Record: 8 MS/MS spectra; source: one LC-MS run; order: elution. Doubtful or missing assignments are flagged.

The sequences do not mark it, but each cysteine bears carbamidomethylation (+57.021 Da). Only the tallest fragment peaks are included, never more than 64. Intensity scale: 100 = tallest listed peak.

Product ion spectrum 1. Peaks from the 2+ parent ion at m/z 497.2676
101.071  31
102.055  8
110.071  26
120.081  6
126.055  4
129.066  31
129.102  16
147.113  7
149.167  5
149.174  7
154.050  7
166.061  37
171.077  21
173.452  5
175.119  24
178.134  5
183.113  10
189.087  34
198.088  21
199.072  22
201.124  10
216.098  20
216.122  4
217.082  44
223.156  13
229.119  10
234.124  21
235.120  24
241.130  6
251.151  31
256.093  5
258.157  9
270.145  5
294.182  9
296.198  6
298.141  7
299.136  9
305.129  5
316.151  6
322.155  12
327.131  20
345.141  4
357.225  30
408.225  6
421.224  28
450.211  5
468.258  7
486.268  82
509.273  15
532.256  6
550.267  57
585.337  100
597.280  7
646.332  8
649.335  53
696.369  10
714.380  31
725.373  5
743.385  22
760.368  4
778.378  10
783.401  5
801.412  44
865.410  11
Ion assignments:
147.113  y1
294.182  y2
408.225  y3
509.273  y4
646.332  y5
743.385  y6
251.151  b2
129.102  y1-H2O
725.373  y6-H2O
223.156  a2
110.071  immonium H
120.081  immonium F
Best candidate: IHPHTNFK - 90%
Mods: none | Theoretical neutral mass: 992.5192 Da | Bonds covered: 6 of 7 | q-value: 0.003 | Protein: Elongation factor Tu (tuf, Q8R603)

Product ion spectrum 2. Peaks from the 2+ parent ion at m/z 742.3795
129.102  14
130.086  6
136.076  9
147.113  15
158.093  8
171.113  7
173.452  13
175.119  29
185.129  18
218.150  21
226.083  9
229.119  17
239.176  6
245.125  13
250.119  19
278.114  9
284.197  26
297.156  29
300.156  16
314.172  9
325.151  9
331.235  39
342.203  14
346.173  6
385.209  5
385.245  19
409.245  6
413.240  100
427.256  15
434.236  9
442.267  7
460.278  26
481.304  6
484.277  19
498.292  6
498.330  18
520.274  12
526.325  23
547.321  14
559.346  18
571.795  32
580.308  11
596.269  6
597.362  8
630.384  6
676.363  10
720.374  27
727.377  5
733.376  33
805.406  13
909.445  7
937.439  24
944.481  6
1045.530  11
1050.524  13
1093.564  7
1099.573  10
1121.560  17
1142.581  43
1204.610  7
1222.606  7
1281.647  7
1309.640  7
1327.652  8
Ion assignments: no assignments
Best candidate: not identified

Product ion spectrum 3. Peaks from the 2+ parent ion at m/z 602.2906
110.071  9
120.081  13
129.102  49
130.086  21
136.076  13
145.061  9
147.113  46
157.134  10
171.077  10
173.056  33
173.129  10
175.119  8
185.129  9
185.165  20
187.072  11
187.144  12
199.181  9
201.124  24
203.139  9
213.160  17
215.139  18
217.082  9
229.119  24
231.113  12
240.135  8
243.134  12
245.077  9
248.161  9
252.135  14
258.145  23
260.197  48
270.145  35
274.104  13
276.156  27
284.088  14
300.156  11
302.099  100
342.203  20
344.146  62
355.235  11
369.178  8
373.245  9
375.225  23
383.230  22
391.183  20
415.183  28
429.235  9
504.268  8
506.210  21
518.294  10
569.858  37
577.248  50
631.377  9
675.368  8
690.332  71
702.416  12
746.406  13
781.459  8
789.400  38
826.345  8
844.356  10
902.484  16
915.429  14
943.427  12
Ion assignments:
147.113  y1
276.156  y2
391.183  y3
506.210  y4
577.248  y5
690.332  y6
789.400  y7
902.484  y8
173.056  b2
302.099  b3
415.183  b4
129.102  y1-H2O
130.086  y1-NH3
258.145  y2-H2O
284.088  b3-H2O
145.061  a2
274.104  a3
157.134  IA-CO internal
185.129  IA internal
185.165  LV-CO internal
187.072  GE internal
213.160  LV internal
215.139  EL-CO internal
217.082  DE-CO internal
243.134  EL internal
245.077  DE internal
300.156  GEL internal
342.203  ELV internal
Best candidate: N[Deamidated]GELVIADDEK - 98%
Mods: deamidation on N1 | Theoretical neutral mass: 1202.5667 Da | Bonds covered: 9 of 10 | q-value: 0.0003 | Protein: Phenylalanine--tRNA ligase beta subunit (pheT, Q8RHB5)

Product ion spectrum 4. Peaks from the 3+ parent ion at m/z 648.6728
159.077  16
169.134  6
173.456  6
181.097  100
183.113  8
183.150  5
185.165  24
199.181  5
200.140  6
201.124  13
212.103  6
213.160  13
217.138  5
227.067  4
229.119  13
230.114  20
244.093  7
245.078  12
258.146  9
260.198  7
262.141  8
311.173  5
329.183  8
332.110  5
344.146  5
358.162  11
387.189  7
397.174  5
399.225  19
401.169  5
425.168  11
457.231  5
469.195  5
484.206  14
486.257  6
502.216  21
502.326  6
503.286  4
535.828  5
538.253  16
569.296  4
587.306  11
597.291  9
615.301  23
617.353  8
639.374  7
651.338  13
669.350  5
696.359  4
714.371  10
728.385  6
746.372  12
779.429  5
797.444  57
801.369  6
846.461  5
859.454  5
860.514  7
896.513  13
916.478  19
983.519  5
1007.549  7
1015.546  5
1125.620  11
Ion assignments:
262.141  y2
846.461  y8
983.519  y9
213.160  b2
185.165  a2
Best candidate: VILMSTDQAHSLGDVLDK with an M+2 precursor - 60%; alternatively something else - 40%

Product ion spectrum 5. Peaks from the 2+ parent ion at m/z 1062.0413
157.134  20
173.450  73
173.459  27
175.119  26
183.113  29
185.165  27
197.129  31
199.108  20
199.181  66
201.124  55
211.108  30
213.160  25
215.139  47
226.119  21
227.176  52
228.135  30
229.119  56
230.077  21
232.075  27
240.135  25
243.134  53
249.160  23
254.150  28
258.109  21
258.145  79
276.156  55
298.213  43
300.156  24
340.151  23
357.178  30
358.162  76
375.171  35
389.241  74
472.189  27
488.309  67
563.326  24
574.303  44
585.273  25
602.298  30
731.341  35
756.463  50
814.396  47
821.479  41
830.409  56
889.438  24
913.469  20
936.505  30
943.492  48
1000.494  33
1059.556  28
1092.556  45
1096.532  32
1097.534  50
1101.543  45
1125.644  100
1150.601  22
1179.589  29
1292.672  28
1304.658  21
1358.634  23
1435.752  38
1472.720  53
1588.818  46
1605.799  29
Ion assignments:
276.156  y2
389.241  y3
488.309  y4
821.479  y7
936.505  y8
1179.589  y10
1292.672  y11
375.171  b3
602.298  b5
731.341  b6
830.409  b7
943.492  b8
1358.634  b12
258.145  y2-H2O
472.189  b4-NH3
585.273  b5-NH3
574.303  a5
357.178  NIE internal
Best candidate: KMDNIEVIENN[Deamidated]GYIVIEK with an M+1 precursor - 90%
Mods: deamidation on N11 | Theoretical neutral mass: 2121.0664 Da | Bonds covered: 11 of 17 | Protein: Imidazolonepropionase (hutI, Q8RFG1)

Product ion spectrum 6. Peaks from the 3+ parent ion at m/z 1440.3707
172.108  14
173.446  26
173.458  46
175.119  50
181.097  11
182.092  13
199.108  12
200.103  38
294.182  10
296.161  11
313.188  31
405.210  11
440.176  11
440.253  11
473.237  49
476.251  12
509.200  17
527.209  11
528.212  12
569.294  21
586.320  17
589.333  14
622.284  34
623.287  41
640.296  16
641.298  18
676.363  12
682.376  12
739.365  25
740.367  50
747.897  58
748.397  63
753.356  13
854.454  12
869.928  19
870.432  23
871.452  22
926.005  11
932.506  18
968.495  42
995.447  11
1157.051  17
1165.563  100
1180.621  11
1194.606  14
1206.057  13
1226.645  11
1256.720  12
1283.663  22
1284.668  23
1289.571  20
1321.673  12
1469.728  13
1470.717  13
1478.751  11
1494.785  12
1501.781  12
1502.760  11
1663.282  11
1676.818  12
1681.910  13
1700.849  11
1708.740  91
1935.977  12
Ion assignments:
175.119  y1
1494.785  y13
747.897  y13^2+
869.928  y15^2+
1165.563  y20^2+
1663.282  y29^2+
200.103  b2
313.188  b3
1194.606  y10-NH3
1157.051  y20-NH3^2+
182.092  b2-H2O
296.161  b3-NH3
172.108  a2
294.182  PVP internal
440.253  PTIQ internal
569.294  PTIQE internal
682.376  PTIQEI internal
748.397  y13^2+ isotope
870.432  y15^2+ isotope
Best candidate: QAIPTIQEIHQ[Deamidated]SDADLLDPLHEDEDSPVPGLTHRYPDR - 20%; alternatively QAIPTIQEIHQSDADLLDPLHEDEDSPVPGLTHRYPDR with an M+1 precursor - 15%; alternatively something else - 65%

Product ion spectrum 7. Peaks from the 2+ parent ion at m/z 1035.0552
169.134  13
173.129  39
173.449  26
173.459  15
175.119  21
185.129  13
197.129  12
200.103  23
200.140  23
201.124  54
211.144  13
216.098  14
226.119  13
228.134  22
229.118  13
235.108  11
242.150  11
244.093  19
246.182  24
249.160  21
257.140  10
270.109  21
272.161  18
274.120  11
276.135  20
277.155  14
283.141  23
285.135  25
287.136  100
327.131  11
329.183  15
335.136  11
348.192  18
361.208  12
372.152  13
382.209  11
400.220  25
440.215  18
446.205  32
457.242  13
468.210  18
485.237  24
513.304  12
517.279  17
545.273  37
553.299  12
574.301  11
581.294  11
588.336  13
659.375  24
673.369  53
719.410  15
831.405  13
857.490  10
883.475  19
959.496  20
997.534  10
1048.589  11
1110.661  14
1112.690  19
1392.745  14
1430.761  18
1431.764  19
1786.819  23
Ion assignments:
287.136  y3
831.405  y8
959.496  y9
372.152  b4
485.237  b5
997.534  b10
270.109  y3-NH3
468.210  b5-NH3
581.294  b6-NH3
659.375  b13-H2O^2+
883.475  b17-NH3^2+
457.242  a5
283.141  PGQ internal
329.183  LSQ internal
400.220  SQIA internal
446.205  PGQY internal
545.273  PGQYV internal
Best candidate: GAENILSQIAIKPGQYVPGN - 90%
Mods: none | Theoretical neutral mass: 2068.0953 Da | Bonds covered: 6 of 19 | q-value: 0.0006 | Protein: Tyrosine phenol-lyase (tpl, Q8RHM6)

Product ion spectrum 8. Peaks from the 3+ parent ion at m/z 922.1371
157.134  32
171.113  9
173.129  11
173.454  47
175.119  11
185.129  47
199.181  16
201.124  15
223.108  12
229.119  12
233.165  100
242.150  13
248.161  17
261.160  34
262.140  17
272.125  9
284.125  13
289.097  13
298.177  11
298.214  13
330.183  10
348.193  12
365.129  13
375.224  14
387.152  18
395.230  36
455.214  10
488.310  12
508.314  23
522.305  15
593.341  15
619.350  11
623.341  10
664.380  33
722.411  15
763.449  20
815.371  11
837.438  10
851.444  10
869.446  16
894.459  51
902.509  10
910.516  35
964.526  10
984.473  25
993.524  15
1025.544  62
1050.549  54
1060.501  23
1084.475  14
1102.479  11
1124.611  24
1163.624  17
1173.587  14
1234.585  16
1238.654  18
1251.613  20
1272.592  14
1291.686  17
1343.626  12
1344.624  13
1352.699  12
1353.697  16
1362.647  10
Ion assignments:
262.140  y2
375.224  y3
488.310  y4
619.350  y5
869.446  y7
984.473  y8
185.129  b2
298.214  b3
157.134  a2
Best candidate: LALFENIHPIPEGVSYN[Deamidated]SYMLLDK - 90%
Mods: deamidation on N17 | Theoretical neutral mass: 2763.3830 Da | Bonds covered: 8 of 23 | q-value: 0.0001 | Protein: Metallo-beta-lactamase domain protein (HMPREF0397_1186, D5RDA1)

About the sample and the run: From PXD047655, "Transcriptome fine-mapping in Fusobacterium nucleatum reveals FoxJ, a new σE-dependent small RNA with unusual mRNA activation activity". The material is from Fusobacterium nucleatum subsp. nucleatum ATCC 23726. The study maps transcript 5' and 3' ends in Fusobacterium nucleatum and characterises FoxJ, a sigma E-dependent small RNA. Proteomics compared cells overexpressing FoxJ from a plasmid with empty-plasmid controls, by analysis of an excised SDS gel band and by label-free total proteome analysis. Sample conditions: strain: ATCC 23726; material: cells; genome: NZ_CP028109.1. Digestion was done with trypsin. The instrument in this experiment was Orbitrap Fusion; ions were fragmented by HCD.